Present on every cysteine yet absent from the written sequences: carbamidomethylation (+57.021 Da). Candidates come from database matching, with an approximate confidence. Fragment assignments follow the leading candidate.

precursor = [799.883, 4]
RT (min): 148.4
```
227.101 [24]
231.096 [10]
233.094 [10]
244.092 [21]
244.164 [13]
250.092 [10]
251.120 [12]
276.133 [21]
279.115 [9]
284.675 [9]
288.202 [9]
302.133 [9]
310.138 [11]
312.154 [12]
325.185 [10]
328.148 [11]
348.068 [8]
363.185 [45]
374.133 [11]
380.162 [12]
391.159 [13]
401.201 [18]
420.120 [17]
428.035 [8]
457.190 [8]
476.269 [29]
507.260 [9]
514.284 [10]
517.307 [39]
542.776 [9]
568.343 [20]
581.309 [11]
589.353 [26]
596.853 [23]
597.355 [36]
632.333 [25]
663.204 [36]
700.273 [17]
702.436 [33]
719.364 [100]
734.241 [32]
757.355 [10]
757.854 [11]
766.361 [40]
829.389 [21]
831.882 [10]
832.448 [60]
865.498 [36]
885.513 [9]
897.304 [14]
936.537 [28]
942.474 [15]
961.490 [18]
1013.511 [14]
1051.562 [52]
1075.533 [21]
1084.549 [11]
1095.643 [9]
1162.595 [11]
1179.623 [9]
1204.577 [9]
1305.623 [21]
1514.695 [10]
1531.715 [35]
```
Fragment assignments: {"y2 +LR": 288.202, "y4 +TQ": 517.307, "y5 +D": 632.333, "y6 +S": 719.364, "y7 +L": 832.448, "y8 +E": 961.490, "y9 +N": 1075.533, "y10 +E": 1204.577, "y11 +T": 1305.623, "y13 +PE": 1531.715, "y13²⁺": 766.361, "y14²⁺ +M": 831.882, "b4": 401.201, "b5 +I": 514.284, "b8 +EEG": 829.389, "b9 +I": 942.474, "b10 +A": 1013.511, "b11 +A": 1084.549, "y13-NH3": 1514.695, "y13-H2O²⁺": 757.355, "y13-NH3²⁺": 757.854, "b3-H2O": 312.154, "internal PE": 227.101, "internal TE": 231.096, "internal TM": 233.094, "internal EN": 244.092, "internal MF-CO": 251.120, "internal MF": 279.115, "internal TEA": 302.133, "internal PET-H2O": 310.138, "internal PET": 328.148, "internal TMF": 380.162, "internal PETE": 457.190, "internal PETENE": 700.273}
Interpretation: VTEAIEEGIAAATMFMPETENELSDTQLR (confidence 0.99)
Formula: C135H218N34O51S2
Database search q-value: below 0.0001
Measured neutral mass: 3195.503 Da
Stretches of unproven order: V1-A4, E6-G8, A12-F15, P17-E18, T26-Q27, L28-R29

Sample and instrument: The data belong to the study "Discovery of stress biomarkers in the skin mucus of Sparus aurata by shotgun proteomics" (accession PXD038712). In terms of species, the sample is from Sparus aurata. Protease: trypsin. Acquisition was done on Q Exactive.